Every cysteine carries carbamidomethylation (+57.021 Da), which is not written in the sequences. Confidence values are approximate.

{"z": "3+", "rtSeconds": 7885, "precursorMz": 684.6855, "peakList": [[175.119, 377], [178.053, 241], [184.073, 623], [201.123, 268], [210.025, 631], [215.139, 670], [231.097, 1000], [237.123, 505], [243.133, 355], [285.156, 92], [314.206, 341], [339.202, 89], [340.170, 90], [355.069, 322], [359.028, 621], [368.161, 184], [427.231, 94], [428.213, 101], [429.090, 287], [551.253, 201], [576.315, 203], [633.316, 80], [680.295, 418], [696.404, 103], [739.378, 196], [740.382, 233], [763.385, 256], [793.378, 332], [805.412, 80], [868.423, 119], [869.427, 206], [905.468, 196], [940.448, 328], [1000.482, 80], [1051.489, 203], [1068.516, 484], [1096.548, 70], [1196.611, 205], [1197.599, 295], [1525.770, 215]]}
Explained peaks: y1 = 175.12 | a2 = 215.14 | b2 = 243.13 | NAV internal = 285.16 | b4 = 428.21 | y4 = 551.25 | y5 = 680.30 | y12^2 = 763.39 | y6 = 793.38 | y15^2 = 905.47 | y7 = 940.45 | y8-17 = 1051.49 | y8 = 1068.52 | y9 = 1196.61 | y12 = 1525.77
Potential peptides:
1) IENAVSELKQFIENFDR (50%)
2) LENAVSELKQFIENFDR (50%)
Neutral mass: 2051.035 Da

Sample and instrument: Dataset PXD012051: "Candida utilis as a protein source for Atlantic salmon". The material is from Salmo salar. Sample conditions: material: blood plasma. Digest: trypsin. Tandem mass spectra were obtained on Q Exactive.